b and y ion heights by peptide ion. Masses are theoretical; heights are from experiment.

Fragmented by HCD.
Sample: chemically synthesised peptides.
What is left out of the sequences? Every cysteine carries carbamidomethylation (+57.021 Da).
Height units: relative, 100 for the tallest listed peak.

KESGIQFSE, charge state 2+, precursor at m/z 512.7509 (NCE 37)
148.060 94 y1
235.092 100 y2
258.145 25 b2
345.177 6 b3
382.161 5 y3
402.198 16 b4
515.282 55 b5
643.341 40 b6
790.409 13 b7

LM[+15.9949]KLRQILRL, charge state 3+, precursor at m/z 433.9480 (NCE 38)
132.102 15 y1
195.114 3 b3^2+
288.203 15 y2
399.769 55 y6^2+
401.287 22 y3
456.311 47 y7^2+
514.371 8 y4
520.359 100 y8^2+
593.876 13 y9^2+
642.430 25 y5

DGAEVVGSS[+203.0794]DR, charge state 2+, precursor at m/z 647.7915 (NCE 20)
173.056 3 b2
175.119 2 y1
244.093 19 b3
290.146 2 y2
373.135 44 b4
472.204 82 b5
526.249 11 y8^2+
571.272 62 b6
580.257 9 y3
628.294 9 b7
667.289 13 y4
715.326 2 b8
724.311 100 y5
823.379 96 y6
922.448 32 y7
1051.490 9 y8

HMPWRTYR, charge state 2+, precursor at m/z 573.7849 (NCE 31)
175.119 32 y1
269.107 100 b2
338.182 3 y2
439.230 6 y3
439.735 47 y6^2+
505.255 24 y7^2+
595.331 1 y4
708.340 4 b5
781.410 3 y5
809.388 2 b6
878.463 67 y6
972.451 11 b7
1009.504 7 y7

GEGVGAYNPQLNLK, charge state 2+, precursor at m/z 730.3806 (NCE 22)
147.113 7 y1
187.071 8 b2
244.093 19 b3
260.197 8 y2
343.161 39 b4
374.240 15 y3
400.183 5 b5
471.220 17 b6
487.324 7 y4
495.274 1 y8^2+
559.304 6 y10^2+
608.838 15 y11^2+
615.382 2 y5
634.283 15 b7
637.349 34 y12^2+
701.870 1 y13^2+
712.435 65 y6
748.326 17 b8
826.478 43 y7
973.437 3 b10
989.541 54 y8
1060.579 17 y9
1086.521 5 b11
1117.600 100 y10
1200.564 3 b12
1216.668 2 y11
1273.690 4 y12
1313.648 4 b13

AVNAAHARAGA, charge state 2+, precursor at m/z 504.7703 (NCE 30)
171.113 40 b2
285.156 41 b3
291.659 10 y6^2+
327.178 12 y7^2+
356.193 17 b4
362.696 19 y8^2+
419.718 100 y9^2+
427.230 5 b5
445.252 25 y5
460.246 21 b10^2+
469.252 28 y10^2+
564.289 6 b6
582.311 66 y6
653.348 74 y7
724.385 46 y8
838.428 88 y9

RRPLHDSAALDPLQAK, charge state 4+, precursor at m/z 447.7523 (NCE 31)
147.113 6 y1
175.120 2 b4^3+
218.150 5 y2
259.149 1 b6^3+
278.676 25 y5^2+
288.160 3 b7^3+
311.839 3 b8^3+
330.706 2 b5^2+
336.190 2 y6^2+
346.208 6 y3
388.220 15 b6^2+
431.736 10 b7^2+
459.293 10 y4
467.254 41 b8^2+
502.773 100 b9^2+
556.345 47 y5
559.315 17 b10^2+
616.828 32 b11^2+
671.372 12 y6

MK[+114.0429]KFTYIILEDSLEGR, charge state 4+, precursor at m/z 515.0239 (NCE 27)
175.119 7 y1
232.140 25 y2
237.637 8 y4^2+
281.153 4 y5^2+
338.667 2 y6^2+
361.183 100 y3
374.186 4 b2
457.234 4 b6^2+
474.267 32 y4
513.776 25 b7^2+
561.299 25 y5
570.318 46 b8^2+
626.860 24 b9^2+
676.326 24 y6
691.381 14 b10^2+
748.895 18 b11^2+
750.397 4 b5
792.411 10 b12^2+
805.369 7 y7
913.460 8 b6
1026.544 16 b7
1139.628 13 b8

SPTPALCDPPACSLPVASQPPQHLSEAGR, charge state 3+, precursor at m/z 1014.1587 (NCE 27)
185.092 5 b2
286.140 5 b3
303.178 5 y3
454.230 7 b5
519.252 7 y5
546.283 71 y10^2+
567.314 12 b6
653.829 5 y12^2+
689.347 7 y13^2+
727.344 7 b7
769.395 5 y7
787.408 32 y15^2+
842.371 37 b8
994.506 12 y9
1051.526 5 y20^2+
1091.559 90 y10
1100.052 100 y21^2+
1107.514 5 b11
1157.566 7 y22^2+
1219.618 5 y11
1237.581 12 y23^2+
1294.123 5 y24^2+
1306.650 10 y12
1354.577 5 b13
1377.687 7 y13
1378.168 12 y26^2+
1428.692 2 y27^2+
1467.661 22 b14
1573.808 17 y15

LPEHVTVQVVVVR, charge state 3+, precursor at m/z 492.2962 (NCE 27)
175.119 9 y1
211.144 2 b2
236.666 10 y4^2+
274.187 16 y2
286.200 4 y5^2+
288.661 1 b5^2+
339.184 10 b6^2+
350.229 4 y6^2+
373.256 57 y3
388.719 5 b7^2+
452.748 36 b8^2+
472.324 100 y4
477.246 4 b4
502.282 8 b9^2+
568.351 6 y10^2+
571.393 80 y5
576.314 8 b5
632.872 3 y11^2+
677.362 16 b6
681.399 24 y12^2+
699.451 29 y6
776.430 19 b7
798.520 3 y7
899.567 4 y8
904.489 24 b8
998.636 2 y9
1003.557 9 b9

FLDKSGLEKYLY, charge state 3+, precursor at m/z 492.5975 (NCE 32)
182.081 100 y1
261.160 25 b2
295.165 33 y2
376.187 7 b3
458.229 4 y3
504.282 30 b4
509.782 4 b9^2+
550.803 26 y9^2+
586.324 25 y4
591.314 28 b5
608.316 47 y10^2+
647.856 5 b11^2+
648.335 14 b6
664.858 41 y11^2+
715.366 20 y5
761.419 5 b7
828.450 4 y6
885.472 13 y7
890.462 11 b8
972.504 30 y8
1018.557 7 b9
1100.599 4 y9